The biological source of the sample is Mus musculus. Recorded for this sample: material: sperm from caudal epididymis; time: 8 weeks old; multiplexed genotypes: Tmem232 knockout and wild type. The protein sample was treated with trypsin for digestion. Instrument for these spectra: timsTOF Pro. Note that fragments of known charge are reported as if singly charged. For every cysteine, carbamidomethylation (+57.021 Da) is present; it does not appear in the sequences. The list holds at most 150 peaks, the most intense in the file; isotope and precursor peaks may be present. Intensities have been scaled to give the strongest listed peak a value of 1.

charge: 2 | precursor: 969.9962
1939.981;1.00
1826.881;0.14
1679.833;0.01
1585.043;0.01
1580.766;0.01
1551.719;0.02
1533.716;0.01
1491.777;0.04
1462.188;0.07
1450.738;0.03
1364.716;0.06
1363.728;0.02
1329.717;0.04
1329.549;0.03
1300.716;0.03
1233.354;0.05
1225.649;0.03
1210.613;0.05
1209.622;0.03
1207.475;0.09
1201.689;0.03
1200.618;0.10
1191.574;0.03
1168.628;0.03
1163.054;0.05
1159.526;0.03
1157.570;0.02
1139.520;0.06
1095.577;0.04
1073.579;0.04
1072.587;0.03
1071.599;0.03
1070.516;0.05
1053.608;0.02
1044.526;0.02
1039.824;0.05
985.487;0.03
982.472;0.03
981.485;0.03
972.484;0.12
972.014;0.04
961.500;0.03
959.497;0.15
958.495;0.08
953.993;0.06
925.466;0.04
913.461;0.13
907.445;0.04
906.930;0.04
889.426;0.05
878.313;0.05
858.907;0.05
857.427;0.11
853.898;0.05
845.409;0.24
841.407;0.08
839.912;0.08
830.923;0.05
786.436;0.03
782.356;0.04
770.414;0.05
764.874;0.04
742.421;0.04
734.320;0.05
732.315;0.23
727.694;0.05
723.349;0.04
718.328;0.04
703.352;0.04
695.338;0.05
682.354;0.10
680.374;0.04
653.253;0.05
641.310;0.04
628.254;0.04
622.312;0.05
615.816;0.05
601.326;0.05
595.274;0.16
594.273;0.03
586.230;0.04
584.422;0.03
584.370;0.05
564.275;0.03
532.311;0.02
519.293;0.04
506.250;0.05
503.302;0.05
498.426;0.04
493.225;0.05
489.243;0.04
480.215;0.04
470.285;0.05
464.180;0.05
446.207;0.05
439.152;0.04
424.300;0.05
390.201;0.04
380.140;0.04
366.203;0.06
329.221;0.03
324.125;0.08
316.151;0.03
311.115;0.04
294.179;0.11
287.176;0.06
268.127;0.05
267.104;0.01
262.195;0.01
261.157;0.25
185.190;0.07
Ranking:
#1 IFVESYELILHEGN[Deamidated]FK: likely
Identified fragments:
261.16  b2
294.18  y2
316.15  internal-VES
439.15  internal-HEGN[Deamidated]
493.23  internal-SYEL
595.27  y5
682.35  y11 2+
732.32  y6
830.92  y14-H2O 2+
839.91  y14 2+
845.41  y7
913.46  y15 2+
958.50  y8
961.50  precursor-NH3 2+
981.49  b8
1071.60  y9
1200.62  y10
1450.74  y12